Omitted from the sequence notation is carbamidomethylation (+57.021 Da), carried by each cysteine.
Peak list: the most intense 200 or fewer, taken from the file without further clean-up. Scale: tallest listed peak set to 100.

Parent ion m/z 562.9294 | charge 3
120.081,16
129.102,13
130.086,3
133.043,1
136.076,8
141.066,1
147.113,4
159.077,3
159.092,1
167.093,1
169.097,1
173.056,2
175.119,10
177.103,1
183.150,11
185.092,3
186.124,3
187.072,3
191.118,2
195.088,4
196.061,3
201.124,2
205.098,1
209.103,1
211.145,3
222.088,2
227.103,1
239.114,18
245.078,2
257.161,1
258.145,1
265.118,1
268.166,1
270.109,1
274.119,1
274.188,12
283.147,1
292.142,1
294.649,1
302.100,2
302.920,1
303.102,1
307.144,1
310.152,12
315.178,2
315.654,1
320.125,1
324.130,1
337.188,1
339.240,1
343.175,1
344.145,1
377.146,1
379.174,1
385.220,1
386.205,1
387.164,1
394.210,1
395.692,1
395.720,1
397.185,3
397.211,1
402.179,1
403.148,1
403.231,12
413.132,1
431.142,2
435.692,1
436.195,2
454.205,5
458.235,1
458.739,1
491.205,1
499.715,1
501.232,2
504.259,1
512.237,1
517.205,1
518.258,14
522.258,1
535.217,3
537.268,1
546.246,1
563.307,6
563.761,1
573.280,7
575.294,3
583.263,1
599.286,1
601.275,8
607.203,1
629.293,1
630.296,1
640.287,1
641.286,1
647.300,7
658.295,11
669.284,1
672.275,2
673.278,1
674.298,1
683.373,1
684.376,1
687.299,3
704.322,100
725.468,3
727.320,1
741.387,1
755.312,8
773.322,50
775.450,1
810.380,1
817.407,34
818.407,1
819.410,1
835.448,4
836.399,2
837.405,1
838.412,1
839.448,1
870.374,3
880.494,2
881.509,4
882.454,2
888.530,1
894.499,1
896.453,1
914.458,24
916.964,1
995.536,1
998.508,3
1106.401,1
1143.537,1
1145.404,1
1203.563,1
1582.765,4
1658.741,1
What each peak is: y1 +R = 175.12 | y2 +V = 274.19 | y3 +E = 403.23 | y4 +D = 518.26 | y5 +E = 647.30 | y6 +G = 704.32 | y7 +L = 817.41 | y8 +P = 914.46 | b2 +TH = 239.11 | b3 +A = 310.15 | b4 +S = 397.19 | b5 +G = 454.21 | b6 +F = 601.28 | b7 +G = 658.30 | b8 +D = 773.32 | b8^2 = 387.16 | b9 +P = 870.37 | b9^2 = 435.69 | y2-NH3 = 257.16 | y3-H2O = 385.22 | y3-NH3 = 386.21 | y4-NH3 = 501.23 | y5-H2O = 629.29 | y6-NH3 = 687.30 | y8-H2O = 896.45 | b3-H2O = 292.14 | b4-H2O = 379.17 | b5-H2O = 436.20 | b6-H2O = 583.26 | b7-H2O = 640.29 | b8-H2O = 755.31 | a6 = 573.28 | a7 = 630.30 | int. AS-H2O = 141.07 | int. AS = 159.08 | int. GD = 173.06 | int. GF-CO = 177.10 | int. PL-CO = 183.15 | int. GE = 187.07 | int. GF = 205.10 | int. HA = 209.10 | int. PL = 211.15 | int. ED = 245.08 | int. PLG = 268.17 | int. GDP = 270.11 | int. GED = 302.10 | int. FGD = 320.13 | int. DEV = 344.15 | int. GFGD = 377.15 | int. PLGE = 397.21 | int. GEDE = 431.14 | int. PLGED = 512.24 | F immonium = 120.08 | int. GED+i = 303.10 | b7-H2O+i = 641.29 | y7+i = 818.41 | y7+2i = 819.41
ID: THASGFGDPLGEDEVR
ID confidence: almost certain, 99%
Competing matches: none
Modified residues: none
Formula: C71H107N21O27
Monoisotopic mass: 1685.7645 Da
Precursor error: +1.1 ppm
Share of listed intensity explained: 76%
Backbone bonds with an ion: 14 of 15
From protein: Histidine ammonia-lyase (hutH, A0AAE6M7T2)
Precursor neutral mass: 1685.766 Da
Probable co-eluting peptide: KYFIAGNWK (2+), giving y1 = 147.11 | y4 = 504.26 | y5 = 575.29 | y7 = 835.45 | y8 = 998.51

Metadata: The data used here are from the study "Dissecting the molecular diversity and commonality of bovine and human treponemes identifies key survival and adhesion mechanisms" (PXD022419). Sample conditions: organism: Treponema phagedenis; material: cell pellet. The protein sample was treated with trypsin for digestion. The measurements were made on Q Exactive.